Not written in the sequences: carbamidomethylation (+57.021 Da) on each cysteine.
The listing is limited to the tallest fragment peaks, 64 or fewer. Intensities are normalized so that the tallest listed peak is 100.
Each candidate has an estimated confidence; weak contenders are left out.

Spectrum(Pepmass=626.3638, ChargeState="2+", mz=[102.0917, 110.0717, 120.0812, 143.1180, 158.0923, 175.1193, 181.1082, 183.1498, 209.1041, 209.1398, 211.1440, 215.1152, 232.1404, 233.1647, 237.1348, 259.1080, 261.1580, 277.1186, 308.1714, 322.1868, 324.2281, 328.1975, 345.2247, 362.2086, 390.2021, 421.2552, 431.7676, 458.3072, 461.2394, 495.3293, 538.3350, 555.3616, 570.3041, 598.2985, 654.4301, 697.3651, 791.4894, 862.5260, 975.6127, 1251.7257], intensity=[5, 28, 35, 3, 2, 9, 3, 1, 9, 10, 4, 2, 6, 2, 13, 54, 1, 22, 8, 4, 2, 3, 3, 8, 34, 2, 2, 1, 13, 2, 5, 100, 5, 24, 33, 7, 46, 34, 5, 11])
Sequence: (ac)-SFLAHVPLLGR, probability 99%
Mods: acetylation on the N-terminus
Precursor mass error: -0.4 ppm
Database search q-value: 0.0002
Stretches of unproven order: S1-F2
Marked peaks:
m/z 110.07: immonium H
m/z 120.08: immonium F
m/z 158.09: y1-NH3
m/z 175.12: y1
m/z 181.11: AH-CO internal
m/z 183.15: PL-CO internal
m/z 209.10: AH internal
m/z 209.14: HV-CO internal
m/z 211.14: PL internal
m/z 215.12: y2-NH3
m/z 232.14: y2
m/z 233.16: FL-CO internal
m/z 237.13: HV internal
m/z 259.11: b2-H2O
m/z 261.16: FL internal
m/z 277.12: b2
m/z 308.17: AHV internal
m/z 322.19: LAH internal
m/z 324.23: PLL internal
m/z 328.20: y3-NH3
m/z 345.22: y3
m/z 362.21: a3
m/z 390.20: b3
m/z 421.26: LAHV internal
m/z 431.77: y8(2+)
m/z 458.31: y4
m/z 461.24: b4
m/z 538.34: y5-NH3
m/z 555.36: y5
m/z 570.30: a5
m/z 598.30: b5
m/z 654.43: y6
m/z 697.37: b6
m/z 791.49: y7
m/z 862.53: y8
m/z 975.61: y9
m/z 1251.73: parent

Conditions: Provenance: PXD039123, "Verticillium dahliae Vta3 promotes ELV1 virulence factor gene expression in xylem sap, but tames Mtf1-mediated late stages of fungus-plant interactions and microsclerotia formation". Source organism: Verticillium dahliae JR2. The study examines how the transcription factor Vta3 of the tomato wilt fungus Verticillium dahliae controls virulence genes and the regulator Mtf1. For proteomics, GFP-Trap pull-downs from the wild type, a free-GFP strain and a Vta3-GFP strain tested whether Mtf1 co-purifies with Vta3. The sample: strain: JR2; material: mycelium; medium: potato dextrose medium; time: 5 days growth; extract: GFP-Trap pull-down eluate. The protein sample was treated with trypsin for digestion. MS instrument: Q Exactive HF. These are deconvoluted peaks, so an ion of higher charge, the precursor included, can appear at its 1+ m/z.